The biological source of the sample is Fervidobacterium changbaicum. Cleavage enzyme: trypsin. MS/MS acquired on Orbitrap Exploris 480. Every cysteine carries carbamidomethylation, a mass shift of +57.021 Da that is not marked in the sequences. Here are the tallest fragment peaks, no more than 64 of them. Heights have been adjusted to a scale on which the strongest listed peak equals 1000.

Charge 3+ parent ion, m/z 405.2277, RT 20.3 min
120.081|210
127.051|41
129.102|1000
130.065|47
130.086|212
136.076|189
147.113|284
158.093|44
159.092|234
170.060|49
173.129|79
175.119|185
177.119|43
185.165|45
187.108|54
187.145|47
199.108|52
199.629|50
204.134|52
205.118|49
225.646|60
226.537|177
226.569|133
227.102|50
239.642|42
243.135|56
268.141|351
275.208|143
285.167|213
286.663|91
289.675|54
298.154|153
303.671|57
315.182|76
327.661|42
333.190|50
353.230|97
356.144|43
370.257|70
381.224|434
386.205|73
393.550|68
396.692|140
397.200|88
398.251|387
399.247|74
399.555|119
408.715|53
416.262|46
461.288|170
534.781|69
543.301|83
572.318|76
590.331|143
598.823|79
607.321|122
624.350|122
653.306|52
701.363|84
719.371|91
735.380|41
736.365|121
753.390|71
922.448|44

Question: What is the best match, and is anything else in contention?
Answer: {"QRLPEEWKK": "very high, 99%"}

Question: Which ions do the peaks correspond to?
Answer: y1+ = 147.113, y2+ = 275.208, y3+ = 461.288, y4+ = 590.331, y5+ = 719.371, y6++ = 408.715, b2+ = 285.167, b3+ = 398.251, b3++ = 199.629, b5+ = 624.350, b6+ = 753.390, y1-H2O+ = 129.102, y1-NH3+ = 130.086, y4-H2O+ = 572.318, y4-H2O++ = 286.663, y5-H2O+ = 701.363, b2-NH3+ = 268.141, b3-NH3+ = 381.224, b4-NH3++ = 239.642, b5-NH3+ = 607.321, b5-H2O++ = 303.671, b6-H2O+ = 735.380, b6-NH3+ = 736.365, b7-NH3+ = 922.448, a3+ = 370.257, p-NH3+++ = 399.555, internal PE-CO = 199.108, internal PE = 227.102, internal WK = 315.182, internal PEE = 356.144, Imm-W = 159.092

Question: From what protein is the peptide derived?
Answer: ATP-dependent protease ATPase subunit HslU (hslU, A0ABX5QTI0), residues 47 to 55.

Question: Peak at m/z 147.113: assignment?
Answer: m/z 147.113 = y1+; the last residue (K), charge 1+.